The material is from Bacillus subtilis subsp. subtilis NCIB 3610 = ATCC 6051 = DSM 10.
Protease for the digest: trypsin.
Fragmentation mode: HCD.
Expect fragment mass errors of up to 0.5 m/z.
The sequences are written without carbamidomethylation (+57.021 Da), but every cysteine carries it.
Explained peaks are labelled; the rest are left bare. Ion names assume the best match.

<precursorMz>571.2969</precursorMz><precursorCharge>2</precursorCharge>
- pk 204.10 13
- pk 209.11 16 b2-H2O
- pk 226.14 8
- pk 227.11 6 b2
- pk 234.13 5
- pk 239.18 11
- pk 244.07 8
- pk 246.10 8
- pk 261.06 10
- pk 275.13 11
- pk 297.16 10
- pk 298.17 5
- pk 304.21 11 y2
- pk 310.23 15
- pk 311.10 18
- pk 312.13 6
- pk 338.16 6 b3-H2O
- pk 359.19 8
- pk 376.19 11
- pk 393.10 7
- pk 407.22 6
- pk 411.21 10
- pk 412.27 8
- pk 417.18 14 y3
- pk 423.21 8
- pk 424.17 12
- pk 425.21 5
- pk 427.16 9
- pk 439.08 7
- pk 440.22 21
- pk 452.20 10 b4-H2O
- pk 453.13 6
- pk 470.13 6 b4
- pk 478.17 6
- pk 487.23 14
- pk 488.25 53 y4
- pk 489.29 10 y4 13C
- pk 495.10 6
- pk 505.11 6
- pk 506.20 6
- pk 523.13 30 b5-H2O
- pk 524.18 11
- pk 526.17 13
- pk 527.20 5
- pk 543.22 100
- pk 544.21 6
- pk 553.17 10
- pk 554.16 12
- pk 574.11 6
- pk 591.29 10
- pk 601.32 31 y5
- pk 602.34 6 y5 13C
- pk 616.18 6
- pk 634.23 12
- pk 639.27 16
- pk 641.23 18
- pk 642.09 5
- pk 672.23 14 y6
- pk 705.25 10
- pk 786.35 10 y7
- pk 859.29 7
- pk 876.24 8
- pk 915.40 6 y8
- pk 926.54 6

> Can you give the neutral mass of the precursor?
A neutral mass of 1140.579 Da follows from (m/z − 1.00728) × 2.

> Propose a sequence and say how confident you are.
EPENAIAIER, near certain, 99%

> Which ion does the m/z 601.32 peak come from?
m/z 601.32 corresponds to y5, i.e. the last 5 residues (IAIER), charge 1+.

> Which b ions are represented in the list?
b2 and b4.